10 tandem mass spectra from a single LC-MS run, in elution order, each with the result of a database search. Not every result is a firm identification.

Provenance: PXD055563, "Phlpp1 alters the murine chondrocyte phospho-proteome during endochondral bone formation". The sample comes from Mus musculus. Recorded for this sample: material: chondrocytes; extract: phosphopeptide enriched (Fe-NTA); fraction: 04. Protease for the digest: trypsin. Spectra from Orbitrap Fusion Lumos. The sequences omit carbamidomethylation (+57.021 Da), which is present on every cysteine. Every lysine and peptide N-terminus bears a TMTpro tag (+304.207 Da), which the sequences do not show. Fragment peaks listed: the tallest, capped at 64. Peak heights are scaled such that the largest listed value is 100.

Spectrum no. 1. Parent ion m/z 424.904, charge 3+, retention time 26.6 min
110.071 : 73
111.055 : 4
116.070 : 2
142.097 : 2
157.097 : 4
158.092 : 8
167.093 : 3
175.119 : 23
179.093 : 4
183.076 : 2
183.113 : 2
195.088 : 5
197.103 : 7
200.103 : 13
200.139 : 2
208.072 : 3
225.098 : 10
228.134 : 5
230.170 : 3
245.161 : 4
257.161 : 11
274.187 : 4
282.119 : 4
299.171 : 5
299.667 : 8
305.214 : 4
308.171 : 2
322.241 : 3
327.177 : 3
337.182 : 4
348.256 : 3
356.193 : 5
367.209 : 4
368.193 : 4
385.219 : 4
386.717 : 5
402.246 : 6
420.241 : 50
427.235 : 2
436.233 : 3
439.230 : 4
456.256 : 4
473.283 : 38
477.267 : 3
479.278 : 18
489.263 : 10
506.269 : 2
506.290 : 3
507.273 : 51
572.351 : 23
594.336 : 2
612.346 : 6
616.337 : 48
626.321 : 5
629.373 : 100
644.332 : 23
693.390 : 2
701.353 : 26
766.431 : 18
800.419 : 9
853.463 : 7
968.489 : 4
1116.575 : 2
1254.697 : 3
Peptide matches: {"DSHGVAQVR": "99%"}
Mods: only the fixed ones; Chemical formula: C47[13C]7H90N16[15N]2O17; Measured neutral mass: 1271.690 Da
Peak annotations: {"H immonium": 110.07, "GV internal": 157.10, "y1-NH3": 158.09, "HG-CO internal": 167.09, "y1": 175.12, "HG internal": 195.09, "SH-CO internal": 197.10, "AQ internal": 200.10, "QV-CO internal": 200.14, "SH internal": 225.10, "QV internal": 228.13, "y2-NH3": 257.16, "y2": 274.19, "SHG internal": 282.12, "VAQ internal": 299.17, "cleaved tag": 305.21, "GVAQ internal": 356.19, "y3-NH3": 385.22, "y3": 402.25, "b1": 420.24, "y8^2+": 427.24, "b6^2+": 436.23, "y4-NH3": 456.26, "y4": 473.28, "a2": 479.28, "b2-H2O": 489.26, "b2": 507.27, "y5": 572.35, "y6-NH3": 612.35, "a3": 616.34, "b3-H2O": 626.32, "y6": 629.37, "b3": 644.33, "b4": 701.35, "y7": 766.43, "b5": 800.42, "y8": 853.46}

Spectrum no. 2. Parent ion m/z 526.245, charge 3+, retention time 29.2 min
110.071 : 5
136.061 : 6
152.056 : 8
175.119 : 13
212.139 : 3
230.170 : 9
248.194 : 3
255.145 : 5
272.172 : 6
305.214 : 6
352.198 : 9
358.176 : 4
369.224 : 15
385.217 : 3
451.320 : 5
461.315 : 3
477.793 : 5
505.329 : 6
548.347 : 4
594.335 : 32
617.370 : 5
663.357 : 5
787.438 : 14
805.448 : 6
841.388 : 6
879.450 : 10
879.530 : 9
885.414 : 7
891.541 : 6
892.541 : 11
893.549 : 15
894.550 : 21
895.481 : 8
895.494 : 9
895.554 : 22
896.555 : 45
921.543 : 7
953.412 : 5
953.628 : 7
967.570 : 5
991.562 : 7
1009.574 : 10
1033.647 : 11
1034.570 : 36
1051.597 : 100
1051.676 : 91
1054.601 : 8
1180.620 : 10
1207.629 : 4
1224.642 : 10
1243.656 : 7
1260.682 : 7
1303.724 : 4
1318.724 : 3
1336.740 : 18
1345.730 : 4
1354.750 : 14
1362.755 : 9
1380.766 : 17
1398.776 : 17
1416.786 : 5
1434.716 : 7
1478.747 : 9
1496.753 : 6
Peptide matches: {"SRS(+79.97)TS(+79.97)PQPPR": "75%", "S(+79.97)RSTS(+79.97)PQPPR": "5%", "anything else": "20%"}
The fragments leave the site open.
Measured neutral mass: 1575.713 Da
Peak annotations (top candidate): {"y1": 175.12, "y2-NH3": 255.15, "y2": 272.17, "cleaved tag": 305.21, "y3-NH3": 352.20, "b3^2+": 358.18, "y3": 369.22, "b2": 548.35, "y5": 594.34, "b3-H3PO4": 617.37, "y6-H3PO4": 663.36, "b5-H3PO4": 885.41}

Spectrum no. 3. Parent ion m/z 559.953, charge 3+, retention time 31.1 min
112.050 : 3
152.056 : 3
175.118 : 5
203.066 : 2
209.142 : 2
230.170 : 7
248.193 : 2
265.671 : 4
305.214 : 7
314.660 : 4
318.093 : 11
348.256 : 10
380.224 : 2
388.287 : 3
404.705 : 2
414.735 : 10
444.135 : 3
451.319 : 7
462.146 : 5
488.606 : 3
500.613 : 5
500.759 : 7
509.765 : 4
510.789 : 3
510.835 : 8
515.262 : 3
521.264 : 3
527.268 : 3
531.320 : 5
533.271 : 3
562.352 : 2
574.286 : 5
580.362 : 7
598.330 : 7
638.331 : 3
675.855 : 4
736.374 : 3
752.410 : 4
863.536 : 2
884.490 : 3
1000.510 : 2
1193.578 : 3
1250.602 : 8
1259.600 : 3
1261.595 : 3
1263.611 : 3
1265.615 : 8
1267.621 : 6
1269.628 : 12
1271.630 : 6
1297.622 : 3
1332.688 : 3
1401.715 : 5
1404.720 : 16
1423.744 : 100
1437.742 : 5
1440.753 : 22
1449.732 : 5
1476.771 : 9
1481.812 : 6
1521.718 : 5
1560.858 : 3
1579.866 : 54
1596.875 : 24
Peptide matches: {"SRPNS(+79.97)GDEK": "75%", "S(+79.97)RPNSGDEK": "15%"}
The fragments leave the site open.
Measured neutral mass: 1676.837 Da
Peak annotations (top candidate): {"b2-H2O^2+": 265.67, "cleaved tag": 305.21, "b4^2+": 380.22, "b5-H3PO4^2+": 414.74, "y1": 451.32, "b7-H3PO4^2+": 500.76, "b2-NH3": 531.32, "y2-H2O": 562.35, "y2": 580.36, "y4": 752.41, "b7-H3PO4": 1000.51}

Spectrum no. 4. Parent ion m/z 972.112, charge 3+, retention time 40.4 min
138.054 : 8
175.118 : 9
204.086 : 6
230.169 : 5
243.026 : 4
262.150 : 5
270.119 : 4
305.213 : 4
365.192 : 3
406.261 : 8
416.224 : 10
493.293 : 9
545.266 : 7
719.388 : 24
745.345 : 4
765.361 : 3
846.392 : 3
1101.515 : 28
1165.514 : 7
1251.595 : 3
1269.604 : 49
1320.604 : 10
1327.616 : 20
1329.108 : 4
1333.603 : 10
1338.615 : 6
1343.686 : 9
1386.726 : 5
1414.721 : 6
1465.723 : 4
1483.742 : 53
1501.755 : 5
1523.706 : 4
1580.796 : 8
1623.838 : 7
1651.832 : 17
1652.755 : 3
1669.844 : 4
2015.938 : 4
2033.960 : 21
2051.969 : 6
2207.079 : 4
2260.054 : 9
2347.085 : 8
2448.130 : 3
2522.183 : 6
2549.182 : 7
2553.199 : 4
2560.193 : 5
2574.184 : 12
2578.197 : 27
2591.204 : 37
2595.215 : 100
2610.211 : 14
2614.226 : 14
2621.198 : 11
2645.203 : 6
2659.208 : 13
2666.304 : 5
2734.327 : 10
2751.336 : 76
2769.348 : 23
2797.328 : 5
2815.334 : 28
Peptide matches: {"TSPEPQRENAS(+79.97)PAPGTTAEEAM(+15.99)SR": "90%"}
Mods: phosphorylation on S11 and oxidation on M22; Chemical formula: C109[13C]7H190N33[15N]2O48PS; Measured neutral mass: 2913.314 Da
Peak annotations: {"y1": 175.12, "y2": 262.15, "cleaved tag": 305.21, "b1": 406.26, "y4-CH4SO": 416.22, "b2": 493.29, "y5-CH4SO": 545.27, "b4": 719.39, "y7-CH4SO": 745.35, "y8-CH4SO": 846.39, "y11-CH4SO": 1101.52, "y11": 1165.51, "y13-CH4SO": 1269.60, "y13": 1333.60, "b9": 1343.69, "a10": 1386.73, "b10": 1414.72, "b11-H3PO4": 1483.74, "b12-H3PO4": 1580.80, "b13-H3PO4": 1651.83}

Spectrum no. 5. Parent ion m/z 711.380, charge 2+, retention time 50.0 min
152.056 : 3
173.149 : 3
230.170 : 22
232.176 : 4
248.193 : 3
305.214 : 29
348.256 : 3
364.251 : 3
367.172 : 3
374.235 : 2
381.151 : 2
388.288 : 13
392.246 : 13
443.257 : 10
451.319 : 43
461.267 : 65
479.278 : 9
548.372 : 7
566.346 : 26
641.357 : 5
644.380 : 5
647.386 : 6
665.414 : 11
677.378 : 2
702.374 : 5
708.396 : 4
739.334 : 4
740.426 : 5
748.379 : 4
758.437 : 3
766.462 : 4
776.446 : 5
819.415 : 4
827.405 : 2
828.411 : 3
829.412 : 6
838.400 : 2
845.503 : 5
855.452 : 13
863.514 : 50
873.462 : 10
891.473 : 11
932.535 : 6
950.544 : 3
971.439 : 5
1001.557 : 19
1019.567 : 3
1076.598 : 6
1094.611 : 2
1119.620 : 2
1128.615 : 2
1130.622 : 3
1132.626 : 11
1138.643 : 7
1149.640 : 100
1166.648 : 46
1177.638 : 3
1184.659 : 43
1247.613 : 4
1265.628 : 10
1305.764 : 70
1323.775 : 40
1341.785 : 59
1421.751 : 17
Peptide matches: {"SS(+79.97)PTVDK": "99%"}
Mods: phosphorylation on S2; Chemical formula: C46[13C]14H103N10[15N]4O22P; Measured neutral mass: 1420.745 Da
Peak annotations: {"cleaved tag": 305.21, "a1": 364.25, "b1": 392.25, "y1": 451.32, "b2-H3PO4": 461.27, "y2": 566.35, "y3": 665.41, "precursor-H2O^2+": 702.37, "b4-H2O": 739.33, "b5-H3PO4": 758.44, "y4": 766.46, "b5-H2O": 838.40, "y5-H2O": 845.50, "y5": 863.51, "b6-H3PO4": 873.46, "y6-H3PO4": 932.54, "b6": 971.44, "precursor": 1421.75}

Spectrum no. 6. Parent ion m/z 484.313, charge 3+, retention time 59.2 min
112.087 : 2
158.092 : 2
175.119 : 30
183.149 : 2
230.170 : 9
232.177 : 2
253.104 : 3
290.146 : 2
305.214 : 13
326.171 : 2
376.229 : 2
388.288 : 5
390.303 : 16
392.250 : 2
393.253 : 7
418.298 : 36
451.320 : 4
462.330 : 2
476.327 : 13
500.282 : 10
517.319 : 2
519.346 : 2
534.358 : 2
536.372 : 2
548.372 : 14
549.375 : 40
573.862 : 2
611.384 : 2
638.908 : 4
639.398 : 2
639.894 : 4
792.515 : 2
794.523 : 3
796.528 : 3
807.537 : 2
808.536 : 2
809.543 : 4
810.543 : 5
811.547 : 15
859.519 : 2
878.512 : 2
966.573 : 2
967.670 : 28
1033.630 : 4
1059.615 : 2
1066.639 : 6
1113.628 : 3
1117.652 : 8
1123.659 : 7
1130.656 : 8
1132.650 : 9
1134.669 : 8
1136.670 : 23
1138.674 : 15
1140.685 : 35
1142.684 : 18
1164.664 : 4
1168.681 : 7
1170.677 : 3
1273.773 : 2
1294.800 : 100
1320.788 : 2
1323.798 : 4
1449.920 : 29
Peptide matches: {"ITKPLDR": "98%"}
Mods: only the fixed ones; Chemical formula: C53[13C]14H117N13[15N]4O17; Measured neutral mass: 1449.917 Da
Peak annotations: {"R-NH3 immonium": 112.09, "y1-NH3": 158.09, "y1": 175.12, "y2": 290.15, "cleaved tag": 305.21, "a1": 390.30, "b1": 418.30, "b3^2+": 476.33, "y4": 500.28, "y6^2+": 517.32, "b2": 519.35, "b6^2+": 638.91, "y6": 1033.63}

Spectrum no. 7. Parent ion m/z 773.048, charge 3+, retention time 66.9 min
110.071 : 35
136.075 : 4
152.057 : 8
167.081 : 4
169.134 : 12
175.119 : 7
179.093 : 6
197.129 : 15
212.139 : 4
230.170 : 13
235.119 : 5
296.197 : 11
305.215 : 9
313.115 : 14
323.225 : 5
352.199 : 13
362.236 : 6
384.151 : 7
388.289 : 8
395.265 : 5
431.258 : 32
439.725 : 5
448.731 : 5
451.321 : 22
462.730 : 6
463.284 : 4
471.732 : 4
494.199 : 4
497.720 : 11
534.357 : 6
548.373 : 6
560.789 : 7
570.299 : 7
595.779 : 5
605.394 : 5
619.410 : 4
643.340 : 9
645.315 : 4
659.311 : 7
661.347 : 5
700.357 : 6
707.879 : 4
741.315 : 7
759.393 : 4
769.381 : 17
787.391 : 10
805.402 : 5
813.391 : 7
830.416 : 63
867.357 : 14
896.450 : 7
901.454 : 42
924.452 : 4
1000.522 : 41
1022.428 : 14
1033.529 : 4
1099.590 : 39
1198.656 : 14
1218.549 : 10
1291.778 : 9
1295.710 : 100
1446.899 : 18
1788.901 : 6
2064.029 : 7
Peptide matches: {"GS(+79.97)PDGSHPVVVAPYSGGPPR": "99%"}
Mods: phosphorylation on S2; Chemical formula: C93[13C]7H155N26[15N]2O33P; Measured neutral mass: 2316.122 Da
Peak annotations: {"H immonium": 110.07, "Y immonium": 136.08, "PV-CO internal": 169.13, "y1": 175.12, "PV internal": 197.13, "HP internal": 235.12, "PVV internal": 296.20, "cleaved tag": 305.22, "y3-NH3": 352.20, "b1": 362.24, "PVVV internal": 395.27, "b2-H3PO4": 431.26, "b7-H3PO4^2+": 462.73, "PDGSH internal": 494.20, "b9-H3PO4^2+": 560.79, "y6": 570.30, "b4-H3PO4": 643.34, "b10^2+": 659.31, "b5-H3PO4": 700.36, "y14-H2O^2+": 707.88, "b4": 741.32, "b6-H3PO4": 787.39, "y8-NH3": 813.39, "y8": 830.42, "b6-H2O": 867.36, "y9": 901.45, "b7-H3PO4": 924.45, "y10": 1000.52, "b7": 1022.43, "y11": 1099.59, "y12": 1198.66, "b9": 1218.55, "y13": 1295.71, "y18": 1788.90}

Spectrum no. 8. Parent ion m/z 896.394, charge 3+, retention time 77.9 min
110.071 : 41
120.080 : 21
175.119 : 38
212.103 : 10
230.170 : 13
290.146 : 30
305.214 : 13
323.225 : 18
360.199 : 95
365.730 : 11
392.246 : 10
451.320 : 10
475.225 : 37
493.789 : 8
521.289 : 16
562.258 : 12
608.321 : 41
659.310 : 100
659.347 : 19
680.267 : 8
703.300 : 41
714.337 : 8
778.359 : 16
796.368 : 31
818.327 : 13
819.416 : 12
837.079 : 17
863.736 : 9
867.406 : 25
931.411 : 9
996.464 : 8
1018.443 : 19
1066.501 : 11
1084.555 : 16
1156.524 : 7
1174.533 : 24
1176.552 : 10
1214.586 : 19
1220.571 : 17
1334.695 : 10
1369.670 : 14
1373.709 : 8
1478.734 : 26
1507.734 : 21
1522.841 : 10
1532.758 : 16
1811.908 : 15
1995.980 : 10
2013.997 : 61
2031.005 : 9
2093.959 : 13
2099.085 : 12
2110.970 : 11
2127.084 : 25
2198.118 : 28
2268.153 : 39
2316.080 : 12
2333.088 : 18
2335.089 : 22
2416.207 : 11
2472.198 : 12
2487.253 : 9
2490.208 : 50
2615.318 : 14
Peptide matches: {"RTVS(+79.97)QQS(+79.97)FDGVSLDSGGPDDR": "65%", "RT(+79.97)VSQQS(+79.97)FDGVSLDSGGPDDR": "25%"}
The fragments leave the site open.
Measured neutral mass: 2686.160 Da
Peak annotations (top candidate): {"F immonium": 120.08, "y1": 175.12, "y2": 290.15, "cleaved tag": 305.21, "b4-H3PO4^2+": 365.73, "b6-H3PO4^2+": 493.79, "y7": 703.30, "y8": 818.33, "precursor-H3PO4^3+": 863.74, "y9": 931.41, "y10": 1018.44, "b6": 1084.56, "y12-H2O": 1156.52, "y12": 1174.53}

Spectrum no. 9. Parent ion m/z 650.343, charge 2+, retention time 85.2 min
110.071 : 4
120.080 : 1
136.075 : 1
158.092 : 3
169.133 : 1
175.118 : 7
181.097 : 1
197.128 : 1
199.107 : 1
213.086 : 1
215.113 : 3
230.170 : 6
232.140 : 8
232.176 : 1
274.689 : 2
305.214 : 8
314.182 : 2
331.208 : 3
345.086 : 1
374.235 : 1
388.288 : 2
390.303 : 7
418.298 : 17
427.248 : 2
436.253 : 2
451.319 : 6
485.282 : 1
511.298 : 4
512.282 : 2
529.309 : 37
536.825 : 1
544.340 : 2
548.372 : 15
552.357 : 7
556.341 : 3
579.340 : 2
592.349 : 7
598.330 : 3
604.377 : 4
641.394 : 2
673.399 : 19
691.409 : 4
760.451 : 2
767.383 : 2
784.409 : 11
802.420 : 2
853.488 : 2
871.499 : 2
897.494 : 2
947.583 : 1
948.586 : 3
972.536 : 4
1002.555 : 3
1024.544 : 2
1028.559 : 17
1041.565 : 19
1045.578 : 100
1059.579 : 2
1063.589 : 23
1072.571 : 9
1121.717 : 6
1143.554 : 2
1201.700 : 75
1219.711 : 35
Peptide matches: {"IWS(+79.97)PTVGR": "99%"}
Mods: phosphorylation on S3; Chemical formula: C50[13C]7H92N13[15N]2O17P; Measured neutral mass: 1298.671 Da
Peak annotations: {"y1-NH3": 158.09, "y1": 175.12, "y2-NH3": 215.11, "y2": 232.14, "cleaved tag": 305.21, "y3-NH3": 314.18, "y3": 331.21, "a1": 390.30, "b1": 418.30, "y5-H2O": 511.30, "y5-NH3": 512.28, "y5": 529.31, "y6-H3PO4": 598.33, "b2": 604.38, "b3-H3PO4": 673.40, "y7-H3PO4": 784.41, "b5-H3PO4": 871.50}

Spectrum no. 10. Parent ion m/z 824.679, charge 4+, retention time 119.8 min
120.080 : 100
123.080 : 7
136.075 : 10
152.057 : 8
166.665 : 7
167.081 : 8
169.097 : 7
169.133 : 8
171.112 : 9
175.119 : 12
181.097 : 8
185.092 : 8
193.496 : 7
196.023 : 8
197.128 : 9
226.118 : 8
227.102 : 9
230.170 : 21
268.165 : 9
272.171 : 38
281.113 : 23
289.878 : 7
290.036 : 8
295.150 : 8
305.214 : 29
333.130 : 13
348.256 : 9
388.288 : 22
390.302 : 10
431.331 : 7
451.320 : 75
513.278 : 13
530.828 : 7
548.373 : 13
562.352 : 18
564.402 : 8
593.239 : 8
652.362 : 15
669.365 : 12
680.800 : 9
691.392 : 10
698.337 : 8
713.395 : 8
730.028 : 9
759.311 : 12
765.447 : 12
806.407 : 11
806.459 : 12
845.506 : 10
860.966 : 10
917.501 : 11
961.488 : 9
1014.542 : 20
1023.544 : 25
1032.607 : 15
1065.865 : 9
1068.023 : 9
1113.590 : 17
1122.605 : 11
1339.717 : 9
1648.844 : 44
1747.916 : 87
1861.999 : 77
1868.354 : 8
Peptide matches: {"FAELPEFRPEEVLPSPTLQSLATS(+79.97)PR": "85%", "anything else": "15%"}
Mods: phosphorylation on S24; Chemical formula: C140[13C]7H233N34[15N]2O47P; Measured neutral mass: 3294.687 Da
Peak annotations: {"F immonium": 120.08, "y1": 175.12, "y2": 272.17, "cleaved tag": 305.21, "y5-H3PO4": 513.28, "y5-H2O": 593.24, "b3": 652.36, "y7-H3PO4": 713.40, "b4": 765.45, "b15-H2O^2+": 1014.54, "b15^2+": 1023.54, "b17-H2O^2+": 1113.59, "b17^2+": 1122.61, "b13": 1862.00}